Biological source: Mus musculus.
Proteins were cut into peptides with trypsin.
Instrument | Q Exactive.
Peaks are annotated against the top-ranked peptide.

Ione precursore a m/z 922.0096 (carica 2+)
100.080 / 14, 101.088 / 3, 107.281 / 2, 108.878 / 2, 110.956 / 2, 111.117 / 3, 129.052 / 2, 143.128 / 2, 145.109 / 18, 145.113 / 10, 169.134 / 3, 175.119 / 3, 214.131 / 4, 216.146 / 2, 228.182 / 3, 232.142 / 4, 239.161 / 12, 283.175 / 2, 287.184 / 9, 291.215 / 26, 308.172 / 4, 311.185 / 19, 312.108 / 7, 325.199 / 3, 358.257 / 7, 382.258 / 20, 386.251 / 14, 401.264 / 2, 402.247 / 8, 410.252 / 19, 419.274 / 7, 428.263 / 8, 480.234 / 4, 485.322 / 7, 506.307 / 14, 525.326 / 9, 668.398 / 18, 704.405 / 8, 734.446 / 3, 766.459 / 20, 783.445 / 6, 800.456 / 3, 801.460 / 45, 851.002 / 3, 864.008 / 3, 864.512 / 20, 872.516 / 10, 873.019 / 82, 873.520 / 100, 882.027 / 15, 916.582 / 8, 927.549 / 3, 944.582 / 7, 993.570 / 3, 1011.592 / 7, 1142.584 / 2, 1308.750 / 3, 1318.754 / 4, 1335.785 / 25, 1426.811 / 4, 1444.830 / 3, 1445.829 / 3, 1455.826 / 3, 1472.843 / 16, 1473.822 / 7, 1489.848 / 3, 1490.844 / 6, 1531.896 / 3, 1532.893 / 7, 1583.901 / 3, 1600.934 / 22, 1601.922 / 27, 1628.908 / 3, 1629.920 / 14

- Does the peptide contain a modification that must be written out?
  Yes, it bears an iTRAQ 4-plex tag on the N-terminus, phosphorylation on S1 and an iTRAQ 4-plex tag on K14.

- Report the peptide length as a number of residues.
  Its length is 14 residues.

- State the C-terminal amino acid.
  K, lysine.

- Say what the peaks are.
  291.215 is y(1) +K(itraq4), 419.274 is y(2) +Q, 506.307 is y(3) +S, 704.405 is y(5) +PT, 801.460 is y(6) +P, 1011.592 is y(8) +PL, 1335.785 is y(11) +PAR, 668.398 is y(11)++, 1531.896 is y(13) +PV, 766.459 is y(13)++, 312.108 is b(1) +(itraq4)-S(ph), 401.264 is y(2)-H2O, 402.247 is y(2)-NH3, 783.445 is y(6)-H2O, 1318.754 is y(11)-NH3, 311.185 is b(2)-H3PO4, 410.252 is b(3)-H3PO4, 734.446 is b(6)-H3PO4, 944.582 is b(8)-H3PO4, 480.234 is a(3), 873.019 is precursor-H3PO4++, 325.199 is internal PAR, 145.109 is intact tag, 873.520 is precursor-H3PO4++ iso1

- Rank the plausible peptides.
  (itraq4)-S(ph)PVPARPLPPTSQK(itraq4)
Confidence in the match: almost certain, 99%

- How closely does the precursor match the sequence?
  The error is +2.1 ppm, given a calculated m/z of 922.0077.